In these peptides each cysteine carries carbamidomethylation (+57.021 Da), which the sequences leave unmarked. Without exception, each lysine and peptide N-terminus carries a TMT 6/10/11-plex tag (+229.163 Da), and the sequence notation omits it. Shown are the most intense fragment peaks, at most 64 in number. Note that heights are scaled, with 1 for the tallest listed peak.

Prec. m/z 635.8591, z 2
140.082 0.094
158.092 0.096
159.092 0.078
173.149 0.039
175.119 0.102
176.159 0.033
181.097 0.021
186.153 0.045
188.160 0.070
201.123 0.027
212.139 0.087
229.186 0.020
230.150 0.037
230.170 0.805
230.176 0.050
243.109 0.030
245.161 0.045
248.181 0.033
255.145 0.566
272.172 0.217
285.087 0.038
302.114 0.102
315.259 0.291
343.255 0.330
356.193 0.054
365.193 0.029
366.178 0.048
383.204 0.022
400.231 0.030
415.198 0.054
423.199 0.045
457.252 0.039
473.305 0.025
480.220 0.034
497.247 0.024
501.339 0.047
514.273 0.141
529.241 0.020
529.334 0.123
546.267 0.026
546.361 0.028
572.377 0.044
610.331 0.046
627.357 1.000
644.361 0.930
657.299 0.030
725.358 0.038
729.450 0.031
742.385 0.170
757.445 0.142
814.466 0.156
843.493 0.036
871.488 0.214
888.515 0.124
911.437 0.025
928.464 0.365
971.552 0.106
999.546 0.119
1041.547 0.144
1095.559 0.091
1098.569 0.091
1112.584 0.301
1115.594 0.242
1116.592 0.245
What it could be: {"LWDIGGQPR": 0.60, "IWDIGGQPR": 0.35}
Observed mass: 1269.704 Da
Fragment matches (top candidate):
175.119 → y1
272.172 → y2
400.231 → y3
457.252 → y4
514.273 → y5
627.357 → y6
742.385 → y7
928.464 → y8
343.255 → b1
529.334 → b2
644.361 → b3
757.445 → b4
814.466 → b5
871.488 → b6
999.546 → b7
158.092 → y1-NH3
255.145 → y2-NH3
383.204 → y3-NH3
497.247 → y5-NH3
610.331 → y6-NH3
725.358 → y7-NH3
911.437 → y8-NH3
315.259 → a1
501.339 → a2
729.450 → a4
843.493 → a6
971.552 → a7
243.109 → internal GGQ
302.114 → internal WD
356.193 → internal IGGQ
415.198 → internal WDI
159.092 → imm W
230.170 → tag ion

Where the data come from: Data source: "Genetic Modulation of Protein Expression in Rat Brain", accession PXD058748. Sample organism: Rattus norvegicus. Sample details: material: whole brain. Proteins were cut into peptides with trypsin. Acquired on Orbitrap Fusion with HCD.